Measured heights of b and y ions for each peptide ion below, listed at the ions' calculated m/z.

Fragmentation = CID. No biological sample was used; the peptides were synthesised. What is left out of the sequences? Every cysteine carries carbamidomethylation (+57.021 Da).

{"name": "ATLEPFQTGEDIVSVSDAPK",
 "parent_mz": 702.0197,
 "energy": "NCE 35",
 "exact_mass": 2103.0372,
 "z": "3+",
 "peaks": [[244.166, 27, "y2"], [259.134, 1, "y5++"], [286.176, 5, "b3"], [308.669, 2, "y6++"], [315.203, 15, "y3"], [352.185, 4, "y7++"], [401.719, 28, "y8++"], [415.219, 29, "b4"], [430.230, 29, "y4"], [458.261, 32, "y9++"], [512.271, 4, "b5"], [515.774, 7, "y10++"], [517.262, 63, "y5"], [616.330, 50, "y6"], [659.330, 19, "y13++"], [659.340, 19, "b6"], [703.362, 4, "y7"], [723.360, 3, "y14++"], [787.398, 7, "b7"], [796.894, 4, "y15++"], [802.430, 100, "y8"], [888.446, 13, "b8"], [909.941, 11, "y17++"], [915.515, 9, "y9"], [945.468, 8, "b9"], [966.483, 15, "y18++"], [1017.007, 3, "y19++"], [1030.542, 6, "y10"], [1074.510, 6, "b10"], [1189.537, 4, "b11"], [1216.606, 3, "y12"], [1302.621, 2, "b12"], [1317.653, 1, "y13"], [1401.690, 1, "b13"]]}

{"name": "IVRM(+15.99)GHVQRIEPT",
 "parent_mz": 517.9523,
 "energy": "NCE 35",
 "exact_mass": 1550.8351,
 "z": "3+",
 "peaks": [[185.134, 3, "b3++"], [213.160, 1, "b2"], [217.118, 29, "y2"], [258.652, 1, "b4++"], [287.163, 1, "b5++"], [346.161, 1, "y3"], [355.692, 33, "b6++"], [369.261, 1, "b3"], [405.226, 19, "b7++"], [421.740, 6, "y7++"], [459.245, 1, "y4"], [469.255, 5, "b8++"], [547.306, 9, "b9++"], [573.318, 3, "b5"], [592.298, 1, "y10++"], [603.848, 12, "b10++"], [615.346, 5, "y5"], [668.369, 100, "b11++"], [670.349, 15, "y11++"], [710.377, 14, "b6"], [716.896, 1, "b12++"], [719.883, 7, "y12++"], [743.405, 27, "y6"], [809.445, 1, "b7"], [842.473, 18, "y7"], [937.504, 1, "b8"], [979.532, 1, "y8"], [1036.553, 1, "y9"], [1206.689, 1, "b10"]]}

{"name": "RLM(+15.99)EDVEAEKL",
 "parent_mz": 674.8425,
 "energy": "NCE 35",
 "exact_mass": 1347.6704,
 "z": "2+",
 "peaks": [[260.197, 14, "y2"], [270.192, 2, "b2"], [295.163, 1, "y5++"], [389.239, 11, "y3"], [445.208, 4, "b7++"], [460.277, 17, "y4"], [480.726, 8, "b8++"], [540.250, 2, "y9++"], [545.248, 11, "b9++"], [589.319, 5, "y5"], [596.792, 14, "y10++"], [609.295, 10, "b10++"], [661.297, 22, "b5"], [688.388, 17, "y6"], [760.366, 14, "b6"], [889.408, 33, "b7"], [932.457, 2, "y8"], [960.445, 44, "b8"], [1089.488, 100, "b9"], [1217.583, 3, "b10"]]}

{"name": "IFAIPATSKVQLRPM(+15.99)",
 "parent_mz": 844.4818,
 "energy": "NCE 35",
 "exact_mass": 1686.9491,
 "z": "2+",
 "peaks": [[261.160, 10, "b2"], [263.106, 2, "y2"], [332.197, 29, "b3"], [419.207, 4, "y3"], [444.260, 1, "y7++"], [445.281, 5, "b4"], [465.276, 1, "b9++"], [514.811, 1, "b10++"], [532.291, 4, "y4"], [538.300, 2, "y9++"], [542.334, 1, "b5"], [573.819, 1, "y10++"], [613.371, 10, "b6"], [622.345, 80, "y11++"], [635.382, 1, "b12++"], [660.350, 8, "y5"], [678.887, 14, "y12++"], [713.432, 7, "b13++"], [714.406, 14, "y13++"], [714.419, 14, "b7"], [759.418, 11, "y6"], [787.940, 6, "y14++"], [801.451, 4, "b8"], [887.513, 8, "y7"], [929.545, 1, "b9"], [974.545, 8, "y8"], [1028.614, 4, "b10"], [1075.593, 6, "y9"], [1146.630, 5, "y10"], [1156.672, 2, "b11"], [1243.683, 100, "y11"], [1269.757, 3, "b12"], [1356.767, 1, "y12"], [1425.858, 3, "b13"], [1427.804, 2, "y13"], [1522.910, 1, "b14"], [1574.872, 1, "y14"]]}

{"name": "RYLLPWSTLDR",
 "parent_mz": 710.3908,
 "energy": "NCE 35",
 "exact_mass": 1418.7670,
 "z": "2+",
 "peaks": [[290.146, 2, "y2"], [296.158, 1, "y5++"], [320.172, 3, "b2"], [322.200, 1, "b5++"], [389.198, 1, "y6++"], [403.230, 2, "y3"], [415.240, 3, "b6++"], [433.256, 7, "b3"], [437.725, 2, "y7++"], [458.756, 1, "b7++"], [494.267, 1, "y8++"], [504.278, 4, "y4"], [509.279, 1, "b8++"], [546.340, 48, "b4"], [591.310, 5, "y5"], [623.335, 1, "b10++"], [643.393, 3, "b5"], [777.389, 2, "y6"], [829.472, 15, "b6"], [874.442, 50, "y7"], [916.504, 8, "b7"], [987.526, 11, "y8"], [1017.552, 10, "b8"], [1100.610, 16, "y9"], [1130.636, 8, "b9"], [1245.663, 100, "b10"], [1263.673, 39, "y10"]]}

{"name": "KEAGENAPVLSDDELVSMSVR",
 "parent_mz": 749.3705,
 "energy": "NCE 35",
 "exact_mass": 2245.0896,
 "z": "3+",
 "peaks": [[246.634, 1, "y4++"], [258.127, 1, "b5++"], [258.145, 1, "b2"], [274.187, 8, "y2"], [290.150, 1, "y5++"], [315.148, 1, "b6++"], [329.182, 1, "b3"], [361.219, 21, "y3"], [386.203, 3, "b4"], [396.226, 1, "y7++"], [399.193, 3, "b8++"], [448.727, 3, "b9++"], [492.260, 34, "y4"], [505.269, 3, "b10++"], [515.246, 7, "b5"], [518.261, 2, "y9++"], [548.785, 8, "b11++"], [579.292, 100, "y5"], [606.299, 8, "b12++"], [619.290, 3, "y11++"], [629.289, 3, "b6"], [663.812, 17, "b13++"], [675.832, 3, "y12++"], [678.360, 63, "y6"], [700.326, 20, "b7"], [725.366, 1, "y13++"], [728.334, 37, "b14++"], [773.893, 9, "y14++"], [784.876, 46, "b15++"], [791.444, 19, "y7"], [797.379, 3, "b8"], [809.411, 4, "y15++"], [834.410, 75, "b16++"], [866.433, 3, "y16++"], [877.926, 24, "b17++"], [896.447, 15, "b9"], [920.487, 9, "y8"], [943.446, 22, "b18++"], [959.465, 1, "y18++"], [986.962, 29, "b19++"], [994.983, 2, "y19++"], [1009.531, 28, "b10"], [1035.514, 4, "y9"], [1036.496, 6, "b20++"], [1059.505, 3, "y20++"], [1096.563, 3, "b11"], [1150.541, 5, "y10"], [1211.590, 2, "b12"], [1237.573, 12, "y11"], [1326.617, 1, "b13"], [1350.657, 2, "y12"]]}

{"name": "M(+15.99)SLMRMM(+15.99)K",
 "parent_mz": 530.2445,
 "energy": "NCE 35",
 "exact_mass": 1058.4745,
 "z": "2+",
 "peaks": [[235.075, 41, "b2"], [291.149, 1, "y4++"], [294.148, 28, "y2"], [348.159, 48, "b3"], [356.669, 3, "y5++"], [383.674, 27, "b6++"], [413.211, 21, "y6++"], [425.189, 49, "y3"], [456.727, 15, "y7++"], [479.199, 16, "b4"], [581.290, 47, "y4"], [635.300, 24, "b5"], [712.330, 100, "y5"], [766.341, 40, "b6"], [825.414, 55, "y6"], [912.446, 24, "y7"], [913.376, 77, "b7"]]}

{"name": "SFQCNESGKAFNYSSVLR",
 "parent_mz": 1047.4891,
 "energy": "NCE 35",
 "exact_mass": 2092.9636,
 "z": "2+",
 "peaks": [[363.166, 1, "b3"], [387.271, 6, "y3"], [474.303, 11, "y4"], [519.719, 1, "b9++"], [523.197, 4, "b4"], [528.777, 2, "y9++"], [555.238, 3, "b10++"], [561.336, 20, "y5"], [621.336, 2, "y11++"], [637.240, 4, "b5"], [724.399, 33, "y6"], [729.373, 4, "y13++"], [766.282, 11, "b6"], [767.325, 2, "b13++"], [786.394, 10, "y14++"], [838.442, 56, "y7"], [853.315, 5, "b7"], [854.357, 1, "b15++"], [866.410, 30, "y15++"], [903.891, 3, "b16++"], [910.336, 6, "b8"], [930.439, 28, "y16++"], [960.433, 4, "b17++"], [985.510, 83, "y8"], [1003.973, 30, "y17++"], [1038.431, 34, "b9"], [1056.547, 100, "y9"], [1109.468, 29, "b10"], [1184.642, 22, "y10"], [1241.664, 51, "y11"], [1256.536, 15, "b11"], [1328.696, 78, "y12"], [1370.579, 11, "b12"], [1457.738, 21, "y13"], [1533.643, 8, "b13"], [1571.781, 23, "y14"], [1620.675, 3, "b14"], [1707.707, 2, "b15"], [1731.812, 9, "y15"], [1806.775, 3, "b16"], [1859.870, 1, "y16"], [1919.859, 9, "b17"]]}

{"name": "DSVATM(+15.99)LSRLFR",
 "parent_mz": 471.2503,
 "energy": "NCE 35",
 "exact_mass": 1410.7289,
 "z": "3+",
 "peaks": [[175.119, 6, "y1"], [203.066, 9, "b2"], [296.190, 5, "y4++"], [302.135, 8, "b3"], [322.187, 2, "y2"], [339.706, 8, "y5++"], [373.172, 7, "b4"], [396.248, 4, "y6++"], [435.271, 6, "y3"], [489.240, 3, "b9++"], [520.289, 31, "y8++"], [545.782, 1, "b10++"], [555.808, 100, "y9++"], [591.373, 1, "y4"], [605.342, 70, "y10++"], [619.316, 1, "b11++"], [621.255, 1, "b6"], [648.858, 2, "y11++"], [678.405, 1, "y5"], [734.339, 1, "b7"], [791.489, 1, "y6"], [821.371, 1, "b8"], [938.524, 1, "y7"], [977.472, 1, "b9"]]}

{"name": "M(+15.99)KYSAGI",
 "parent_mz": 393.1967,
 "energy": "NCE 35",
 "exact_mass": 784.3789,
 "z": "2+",
 "peaks": [[132.102, 23, "y1"], [189.123, 53, "y2"], [260.160, 12, "y3"], [276.138, 22, "b2"], [299.139, 4, "b5++"], [319.679, 4, "y6++"], [327.649, 6, "b6++"], [347.193, 30, "y4"], [439.201, 6, "b3"], [510.256, 40, "y5"], [526.233, 14, "b4"], [597.270, 91, "b5"], [638.351, 11, "y6"], [654.292, 100, "b6"]]}

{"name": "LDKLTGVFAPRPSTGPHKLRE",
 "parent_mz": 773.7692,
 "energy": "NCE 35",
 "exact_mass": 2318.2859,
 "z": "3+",
 "peaks": [[229.118, 1, "b2"], [286.176, 1, "b5++"], [304.162, 1, "y2"], [357.213, 3, "b3"], [364.221, 1, "b7++"], [390.230, 1, "y6++"], [417.246, 1, "y3"], [418.741, 1, "y7++"], [469.264, 1, "y8++"], [470.297, 9, "b4"], [473.274, 1, "b9++"], [521.800, 1, "b10++"], [545.341, 2, "y4"], [561.307, 1, "y10++"], [571.345, 5, "b5"], [599.851, 2, "b11++"], [628.366, 2, "b6"], [639.357, 1, "y11++"], [682.399, 4, "y5"], [687.884, 9, "y12++"], [691.893, 13, "b13++"], [723.402, 11, "y13++"], [727.435, 6, "b7"], [742.417, 8, "b14++"], [779.452, 1, "y6"], [796.936, 32, "y14++"], [819.454, 1, "b16++"], [836.474, 1, "y7"], [846.471, 10, "y15++"], [874.981, 46, "y16++"], [925.505, 100, "y17++"], [937.521, 1, "y8"], [945.540, 3, "b9"], [982.047, 53, "y18++"], [1008.573, 1, "b19++"], [1024.553, 2, "y9"], [1042.593, 1, "b10"], [1046.095, 4, "y19++"], [1086.624, 5, "b20++"], [1103.608, 1, "y20++"], [1121.606, 1, "y10"], [1198.694, 1, "b11"], [1277.707, 1, "y11"], [1382.779, 1, "b13"]]}

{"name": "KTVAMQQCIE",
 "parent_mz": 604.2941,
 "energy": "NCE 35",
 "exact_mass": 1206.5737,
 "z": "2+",
 "peaks": [[230.150, 1, "b2"], [261.145, 7, "y2"], [266.152, 1, "b5++"], [329.218, 5, "b3"], [330.181, 1, "b6++"], [394.210, 1, "b7++"], [400.255, 14, "b4"], [421.175, 9, "y3"], [474.225, 7, "b8++"], [530.768, 100, "b9++"], [531.296, 100, "b5"], [549.234, 12, "y4"], [659.354, 19, "b6"], [677.292, 18, "y5"], [787.413, 13, "b7"], [808.333, 10, "y6"], [879.370, 11, "y7"], [947.444, 19, "b8"], [978.438, 2, "y8"], [1060.528, 19, "b9"], [1079.486, 1, "y9"]]}

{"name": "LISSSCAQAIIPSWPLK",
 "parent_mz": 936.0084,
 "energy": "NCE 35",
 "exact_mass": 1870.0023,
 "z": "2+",
 "peaks": [[314.207, 1, "b3"], [357.250, 7, "y3"], [401.239, 1, "b4"], [543.329, 1, "y4"], [612.361, 1, "y11++"], [630.361, 2, "y5"], [648.302, 1, "b6"], [692.376, 1, "y12++"], [719.339, 1, "b7"], [727.414, 100, "y6"], [735.892, 1, "y13++"], [822.924, 6, "y15++"], [840.498, 26, "y7"], [847.398, 4, "b8"], [918.435, 12, "b9"], [953.582, 7, "y8"], [1024.619, 7, "y9"], [1031.519, 17, "b10"], [1144.603, 42, "b11"], [1152.678, 3, "y10"], [1223.715, 4, "y11"], [1241.656, 1, "b12"], [1328.688, 1, "b13"], [1383.745, 2, "y12"], [1470.777, 1, "y13"], [1514.767, 7, "b14"], [1557.809, 1, "y14"], [1644.841, 1, "y15"], [1724.904, 1, "b16"]]}

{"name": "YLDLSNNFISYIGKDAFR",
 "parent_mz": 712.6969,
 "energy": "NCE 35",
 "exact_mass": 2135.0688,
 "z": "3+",
 "peaks": [[254.629, 1, "y4++"], [277.155, 6, "b2"], [322.187, 1, "y2"], [347.188, 1, "y6++"], [392.182, 9, "b3"], [393.224, 3, "y3"], [485.261, 2, "y8++"], [505.266, 3, "b4"], [508.251, 1, "y4"], [528.777, 2, "y9++"], [585.319, 3, "y10++"], [592.298, 2, "b5"], [658.854, 23, "y11++"], [693.368, 4, "y6"], [772.896, 18, "y13++"], [806.452, 2, "y7"], [814.920, 1, "b14++"], [816.412, 35, "y14++"], [820.384, 1, "b7"], [872.954, 20, "y15++"], [907.952, 1, "b16++"], [930.468, 100, "y16++"], [967.452, 1, "b8"], [969.515, 2, "y8"], [981.486, 1, "b17++"], [1056.547, 1, "y9"], [1080.536, 1, "b9"], [1167.568, 1, "b10"], [1169.631, 1, "y10"], [1316.700, 1, "y11"], [1443.715, 1, "b12"], [1631.818, 1, "y14"]]}